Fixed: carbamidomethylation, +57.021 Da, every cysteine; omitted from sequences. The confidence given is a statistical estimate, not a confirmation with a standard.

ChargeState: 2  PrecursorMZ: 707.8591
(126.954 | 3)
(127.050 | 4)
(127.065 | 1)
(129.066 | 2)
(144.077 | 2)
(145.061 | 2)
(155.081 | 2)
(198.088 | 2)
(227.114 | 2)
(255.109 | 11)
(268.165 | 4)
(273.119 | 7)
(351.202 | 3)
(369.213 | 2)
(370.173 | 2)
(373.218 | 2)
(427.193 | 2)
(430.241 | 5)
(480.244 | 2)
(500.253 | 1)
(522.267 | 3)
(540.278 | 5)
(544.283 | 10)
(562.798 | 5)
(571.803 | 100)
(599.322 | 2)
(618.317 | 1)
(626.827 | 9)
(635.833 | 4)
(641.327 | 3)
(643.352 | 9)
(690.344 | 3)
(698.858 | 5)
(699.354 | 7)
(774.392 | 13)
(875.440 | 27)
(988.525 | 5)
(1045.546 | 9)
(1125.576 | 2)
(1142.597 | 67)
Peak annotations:
- 373.218: y3
- 430.241: y4
- 544.283: y5
- 643.352: y6
- 774.392: y7
- 875.440: y8
- 988.525: y9
- 1045.546: y10
- 1142.597: y11
- 571.803: y11^2
- 635.833: y12^2
- 145.061: b2
- 273.119: b3
- 370.173: b4
- 427.193: b5
- 540.278: b6
- 641.327: b7
- 1125.576: y11-NH3
- 562.798: y11-H2O^2
- 626.827: y12-H2O^2
- 127.050: b2-H2O
- 255.109: b3-H2O
- 522.267: b6-H2O
- 698.858: precursor-H2O^2
- 155.081: internal PG
- 268.165: internal PGL
- 369.213: internal PGLT
- 500.253: internal PGLTM
- 599.322: internal PGLTMV
- 699.354: precursor-H2O^2+i
Best candidate: GSQPGLTMVNGPTR
Posterior probability: 0.99
Modified residues: none
Precursor mass error: +0.1 ppm
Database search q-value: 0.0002
Species: Schizosaccharomyces pombe
Neutral mass: 1413.704 Da
Order not fixed by the main ion series: G1-S2, P12-R14

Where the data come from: Organism(s): Schizosaccharomyces pombe. Sample conditions: strain: h- cwf28-TAP::KanMX4; genotype: Cwf28 C-terminally TAP-tagged; material: tandem affinity purification eluate from cells; treatment: bait: Cwf28-TAP; medium: YE + 5S, 32 °C; extract: tandem affinity purification, tryptic digest. The digestion used trypsin. The measurements used LTQ Orbitrap Elite as the mass spectrometer and HCD for fragmentation.